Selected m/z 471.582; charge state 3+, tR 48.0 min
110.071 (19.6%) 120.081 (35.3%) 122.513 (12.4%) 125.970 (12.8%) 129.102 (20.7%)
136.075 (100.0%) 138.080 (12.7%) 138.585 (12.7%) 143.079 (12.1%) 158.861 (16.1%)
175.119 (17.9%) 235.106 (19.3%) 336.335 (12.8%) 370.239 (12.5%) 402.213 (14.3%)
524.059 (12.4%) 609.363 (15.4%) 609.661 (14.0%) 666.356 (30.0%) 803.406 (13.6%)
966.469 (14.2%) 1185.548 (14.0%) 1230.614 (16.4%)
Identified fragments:
- 136.075: imm. Y
- 120.081: imm. F
- 666.356: y6
- 110.071: imm. H
- 235.106: SF internal
- 175.119: y1
- 402.213: y7^2
- 966.469: y8
- 803.406: y7
What it could be:
* YGLLYHSSFIGR, probability 0.90
Calculated monoisotopic mass: 1411.7248 Da
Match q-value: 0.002
Taxon: Aspergillus brasiliensis
Precursor neutral mass: 1411.724 Da
Residues whose order the peaks leave open: Y1-L4, S7-G11

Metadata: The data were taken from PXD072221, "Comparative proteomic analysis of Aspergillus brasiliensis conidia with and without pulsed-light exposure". In terms of species, the sample is from Aspergillus brasiliensis CBS 101740. Conditions of this sample: strain: CBS 101740; material: conidia; treatment: pulsed light; dose: 1.24 J/cm2. Proteins were subjected to digestion with trypsin. The spectra were recorded on Q Exactive HF.